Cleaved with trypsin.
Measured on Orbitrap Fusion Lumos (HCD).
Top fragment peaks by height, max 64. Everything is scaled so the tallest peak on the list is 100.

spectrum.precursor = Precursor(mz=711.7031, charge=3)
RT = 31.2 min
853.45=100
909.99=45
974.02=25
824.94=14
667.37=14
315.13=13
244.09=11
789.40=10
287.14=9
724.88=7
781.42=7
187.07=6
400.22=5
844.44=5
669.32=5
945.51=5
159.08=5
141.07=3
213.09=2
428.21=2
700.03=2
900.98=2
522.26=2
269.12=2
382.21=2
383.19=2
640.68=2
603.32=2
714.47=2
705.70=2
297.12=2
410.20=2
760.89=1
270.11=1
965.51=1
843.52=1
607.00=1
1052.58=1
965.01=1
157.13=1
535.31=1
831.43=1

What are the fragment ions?
159.08,a2
187.07,b2
244.09,b3
287.14,a4
297.12,b4-18
315.13,b4
400.22,a5
410.20,b5-18
428.21,b5
535.31,y9(2+)
667.37,y11(2+)
705.70,parent-18(3+)
714.47,y6
724.88,y12(2+)
781.42,y13(2+)
824.94,y14(2+)
843.52,y7
844.44,y15-18(2+)
853.45,y15(2+)
900.98,y16-18(2+)
909.99,y16(2+)
945.51,y17(2+)
965.01,y18-18(2+)
965.51,y18-17(2+)
974.02,y18(2+)
1052.58,y9-17

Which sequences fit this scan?
1) GEGAIGSLDYTPEERRALAK [near certain]

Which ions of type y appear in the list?
y6, y7, y9, y11, y12, y13, y14, y15, y16, y17 and y18.